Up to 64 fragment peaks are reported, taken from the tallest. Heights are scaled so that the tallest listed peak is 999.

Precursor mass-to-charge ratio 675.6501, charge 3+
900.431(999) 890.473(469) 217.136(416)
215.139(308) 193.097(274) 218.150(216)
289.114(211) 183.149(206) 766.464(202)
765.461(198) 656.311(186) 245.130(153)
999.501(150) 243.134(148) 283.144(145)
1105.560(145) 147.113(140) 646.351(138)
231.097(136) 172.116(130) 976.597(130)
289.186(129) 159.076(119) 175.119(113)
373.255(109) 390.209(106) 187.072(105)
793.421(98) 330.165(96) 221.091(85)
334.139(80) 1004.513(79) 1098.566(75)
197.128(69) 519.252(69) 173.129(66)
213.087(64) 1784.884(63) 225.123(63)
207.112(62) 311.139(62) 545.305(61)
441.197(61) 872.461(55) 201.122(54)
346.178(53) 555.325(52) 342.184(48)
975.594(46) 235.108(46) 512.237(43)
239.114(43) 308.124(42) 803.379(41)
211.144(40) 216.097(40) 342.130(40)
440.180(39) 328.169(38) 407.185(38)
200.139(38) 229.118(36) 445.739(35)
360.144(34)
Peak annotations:
  175.119 y1
  390.209 y4
  519.252 y5
  656.311 y6
  803.379 y7
  900.431 y8
  999.501 y9
  1098.566 y10
  187.072 b2
  334.139 b3
  159.076 a2
  216.097 internal SAG
  330.165 internal TEV
Proposed sequence: DAFYAETEVVPFHESAGR [almost certain]
Theoretical neutral mass: 2023.9276 Da
Share of listed intensity explained: 28%
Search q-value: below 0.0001
Likely also present: MITNPFTGDVVR (2+, m/z 675.35): b2 245.130, b3 346.178, y3 373.255, y5 545.305, y6 646.351, y7 793.421, y8 890.473, y9 1004.513, y10 1105.560

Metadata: The sample was obtained from Priestia megaterium NBRC 15308 = ATCC 14581. Protein cleavage by trypsin. The instrument in this experiment was Q Exactive.